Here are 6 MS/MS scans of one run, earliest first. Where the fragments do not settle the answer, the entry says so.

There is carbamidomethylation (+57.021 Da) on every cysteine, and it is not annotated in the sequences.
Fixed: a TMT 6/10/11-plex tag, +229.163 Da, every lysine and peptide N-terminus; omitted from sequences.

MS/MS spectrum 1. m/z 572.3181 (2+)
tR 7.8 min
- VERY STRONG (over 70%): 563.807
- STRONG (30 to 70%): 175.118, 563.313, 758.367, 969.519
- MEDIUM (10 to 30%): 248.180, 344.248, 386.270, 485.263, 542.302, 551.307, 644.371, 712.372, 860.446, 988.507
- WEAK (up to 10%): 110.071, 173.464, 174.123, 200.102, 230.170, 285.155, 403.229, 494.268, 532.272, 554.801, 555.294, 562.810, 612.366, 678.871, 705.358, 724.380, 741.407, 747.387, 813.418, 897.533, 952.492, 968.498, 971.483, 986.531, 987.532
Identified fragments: 175.118 is y1, 403.229 is y3, 532.272 is y4, 758.367 is y6, 386.270 is b1, 612.366 is b3, 741.407 is b4, 969.519 is b6, 485.263 is b6^2+, 724.380 is b4-17, 952.492 is b6-17, 563.313 is prec-18^2+, 563.807 is prec-17^2+, 230.170 is cleaved tag
Call: RPEELDR
Estimated confidence: 75%
Measured neutral mass: 1142.622 Da

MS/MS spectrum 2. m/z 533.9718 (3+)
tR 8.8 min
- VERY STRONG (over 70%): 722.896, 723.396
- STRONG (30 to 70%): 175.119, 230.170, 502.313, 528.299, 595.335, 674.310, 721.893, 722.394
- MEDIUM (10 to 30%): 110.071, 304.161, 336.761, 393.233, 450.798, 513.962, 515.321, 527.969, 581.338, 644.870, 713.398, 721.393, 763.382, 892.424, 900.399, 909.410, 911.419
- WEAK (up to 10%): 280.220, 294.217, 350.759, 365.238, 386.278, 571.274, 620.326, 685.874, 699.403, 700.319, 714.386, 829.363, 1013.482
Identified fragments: 175.119 is y1, 571.274 is y4, 700.319 is y5, 829.363 is y6, 900.399 is y7, 1013.482 is y8, 294.217 is b1^2+, 350.759 is b2^2+, 386.278 is b3^2+, 450.798 is b4^2+, 515.321 is b5^2+, 595.335 is b6^2+, 644.870 is b7^2+, 713.398 is b8^2+, 393.233 is y3-18, 527.969 is prec-18^3+, 528.299 is prec-17^3+, 110.071 is imm. H, 230.170 is cleaved tag
Call: KIAEECVHR
Estimated confidence: 99%
Theoretical neutral mass: 1598.8968 Da | Error: -2.0 ppm | Explained intensity: 39% | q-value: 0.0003 | Measured neutral mass: 1598.894 Da | Residues whose order the peaks leave open: none

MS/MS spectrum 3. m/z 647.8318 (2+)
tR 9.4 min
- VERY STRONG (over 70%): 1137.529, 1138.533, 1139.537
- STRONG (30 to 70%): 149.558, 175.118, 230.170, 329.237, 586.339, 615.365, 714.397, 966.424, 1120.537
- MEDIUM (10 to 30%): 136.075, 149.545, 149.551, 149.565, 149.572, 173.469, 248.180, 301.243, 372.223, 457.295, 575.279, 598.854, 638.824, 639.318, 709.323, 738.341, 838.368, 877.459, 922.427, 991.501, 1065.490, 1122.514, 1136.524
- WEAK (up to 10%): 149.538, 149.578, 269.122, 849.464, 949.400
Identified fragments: 175.118 is y1, 709.323 is y5, 838.368 is y6, 966.424 is y7, 329.237 is b1, 457.295 is b2, 586.339 is b3, 714.397 is b4, 877.459 is b5, 991.501 is b6, 1120.537 is b7, 949.400 is y7-17, 301.243 is a1, 849.464 is a5, 638.824 is prec-18^2+, 639.318 is prec-17^2+, 136.075 is imm. Y, 230.170 is cleaved tag
Call: VQEQYNER
Estimated confidence: 99%
Theoretical neutral mass: 1293.6516 Da | Error: -2.0 ppm | Explained intensity: 45% | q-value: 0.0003 | Measured neutral mass: 1293.649 Da | Residues whose order the peaks leave open: none

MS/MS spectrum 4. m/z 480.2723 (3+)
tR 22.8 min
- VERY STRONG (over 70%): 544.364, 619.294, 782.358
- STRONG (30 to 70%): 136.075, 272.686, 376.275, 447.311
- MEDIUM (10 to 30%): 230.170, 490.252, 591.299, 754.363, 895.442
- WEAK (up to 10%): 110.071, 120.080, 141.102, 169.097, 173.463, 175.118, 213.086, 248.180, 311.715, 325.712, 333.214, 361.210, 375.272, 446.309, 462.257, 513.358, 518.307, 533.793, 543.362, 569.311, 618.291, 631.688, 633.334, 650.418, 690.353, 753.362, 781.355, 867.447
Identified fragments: 376.275 is y1, 447.311 is y2, 544.364 is y3, 272.686 is y3^2+, 361.210 is b1, 490.252 is b2, 619.294 is b3, 782.358 is b4, 895.442 is b5, 333.214 is a1, 462.257 is a2, 591.299 is a3, 754.363 is a4, 867.447 is a5, 141.102 is int. PA-28, 169.097 is int. PA, 136.075 is imm. Y, 230.170 is cleaved tag
Call: MEEYLPAK
Estimated confidence: 99%
Theoretical neutral mass: 1437.7943 Da | Error: +0.5 ppm | Explained intensity: 89% | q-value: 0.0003 | Measured neutral mass: 1437.795 Da | Residues whose order the peaks leave open: none

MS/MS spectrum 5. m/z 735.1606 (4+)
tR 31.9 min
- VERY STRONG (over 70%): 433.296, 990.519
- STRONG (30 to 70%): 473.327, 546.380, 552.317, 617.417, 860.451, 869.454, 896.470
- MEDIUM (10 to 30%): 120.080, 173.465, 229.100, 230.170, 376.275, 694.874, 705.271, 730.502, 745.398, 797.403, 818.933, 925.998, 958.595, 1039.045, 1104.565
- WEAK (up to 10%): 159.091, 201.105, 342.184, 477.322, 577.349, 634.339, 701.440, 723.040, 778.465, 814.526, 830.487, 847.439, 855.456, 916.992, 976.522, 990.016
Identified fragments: 376.275 is y1, 433.296 is y2, 546.380 is y3, 617.417 is y4, 730.502 is y5, 958.595 is y7, 552.317 is b6^2+, 694.874 is b9^2+, 745.398 is b10^2+, 818.933 is b11^2+, 869.454 is b12^2+, 925.998 is b13^2+, 990.519 is b14^2+, 1039.045 is b15^2+, 1104.565 is b16^2+, 860.451 is b12-18^2+, 916.992 is b13-18^2+, 201.105 is int. PM-28, 229.100 is int. PM, 342.184 is int. PMI, 120.080 is imm. F, 230.170 is cleaved tag
Call: AVGECKPGMTFTIEPMIALGK
Estimated confidence: 99%
Theoretical neutral mass: 2936.6146 Da | Error: -0.4 ppm | Explained intensity: 72% | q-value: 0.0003 | Measured neutral mass: 2936.613 Da | Residues whose order the peaks leave open: A1-K6, P7-M9

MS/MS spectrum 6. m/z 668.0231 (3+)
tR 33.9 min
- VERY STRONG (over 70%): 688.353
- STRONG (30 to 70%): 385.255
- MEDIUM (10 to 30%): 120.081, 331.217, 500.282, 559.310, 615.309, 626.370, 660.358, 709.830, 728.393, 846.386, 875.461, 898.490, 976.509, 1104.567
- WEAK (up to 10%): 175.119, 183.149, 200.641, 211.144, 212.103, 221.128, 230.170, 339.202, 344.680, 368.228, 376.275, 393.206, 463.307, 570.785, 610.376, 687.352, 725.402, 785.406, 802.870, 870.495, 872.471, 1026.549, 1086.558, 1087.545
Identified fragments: 175.119 is y1, 385.255 is y3, 500.282 is y4, 615.309 is y5, 728.393 is y6, 875.461 is y7, 976.509 is y8, 1104.567 is y9, 331.217 is b1, 559.310 is b3, 688.353 is b4, 785.406 is b5, 898.490 is b6, 1026.549 is b7, 368.228 is y3-17, 1086.558 is y9-18, 1087.545 is y9-17, 660.358 is a4, 870.495 is a6, 183.149 is int. PL-28, 211.144 is int. PL, 339.202 is int. PLQ, 120.081 is imm. F, 230.170 is cleaved tag
Call: TPMEPLQTFLDDPLR
Estimated confidence: 99%
Theoretical neutral mass: 2001.0444 Da | Error: +1.5 ppm | Explained intensity: 80% | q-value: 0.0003 | Measured neutral mass: 2001.047 Da | Residues whose order the peaks leave open: P2-M3, P13-L14

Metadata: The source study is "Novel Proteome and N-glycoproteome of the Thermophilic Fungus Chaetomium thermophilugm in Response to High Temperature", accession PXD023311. The sample is from Thermochaetoides thermophila. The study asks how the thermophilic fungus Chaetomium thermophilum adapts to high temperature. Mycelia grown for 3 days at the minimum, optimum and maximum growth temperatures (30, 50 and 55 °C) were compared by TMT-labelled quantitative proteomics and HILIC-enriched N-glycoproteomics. Recorded for this sample: strain: CGMCC 3.17990; material: mycelium; medium: CCM medium; time: 3 days growth; temperature: 30, 50 and 55 °C mixed in one TMT set; fraction: 1. The sample was digested using trypsin. The fragmentation method was HCD, and the measurements were made on Q Exactive Plus.